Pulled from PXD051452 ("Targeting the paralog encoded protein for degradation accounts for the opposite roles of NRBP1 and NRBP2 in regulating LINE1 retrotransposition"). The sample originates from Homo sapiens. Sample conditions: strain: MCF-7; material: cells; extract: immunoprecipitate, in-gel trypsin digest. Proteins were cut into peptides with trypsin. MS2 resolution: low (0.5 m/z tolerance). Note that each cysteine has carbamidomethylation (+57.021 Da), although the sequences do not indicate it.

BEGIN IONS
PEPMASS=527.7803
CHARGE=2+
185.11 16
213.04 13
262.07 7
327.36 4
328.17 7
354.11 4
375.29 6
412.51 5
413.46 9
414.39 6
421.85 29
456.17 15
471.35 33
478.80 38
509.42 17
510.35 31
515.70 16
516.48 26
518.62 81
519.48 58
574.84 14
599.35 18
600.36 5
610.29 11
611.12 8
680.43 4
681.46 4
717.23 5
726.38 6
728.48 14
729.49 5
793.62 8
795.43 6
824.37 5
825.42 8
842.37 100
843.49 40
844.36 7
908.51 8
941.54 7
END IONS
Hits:
* IVNESHLDK (prob. 99%)
PTMs: none
Theoretical neutral mass: 1053.5455 Da
Precursor error: +0.5 ppm
Source protein: Centriolar coiled-coil protein of 110 kDa (CCP110, O43303)
Protein positions: 255-263
Species: Homo sapiens
Neutral mass: 1053.546 Da
Order not shown by the fragments: S5-H6
Ions assigned: y2 262.07, y3 375.29, y5 599.35, y6 728.48, y7 842.37, y7++ 421.85, y8 941.54, y8++ 471.35, b2 213.04, b3 327.36, b4 456.17, b6 680.43, b7 793.62, b8 908.51, y7-H2O 824.37, y7-NH3 825.42, a2 185.11, p-H2O++ 518.62, y5 isotope 600.36, y6 isotope 729.49, y7 isotope 843.49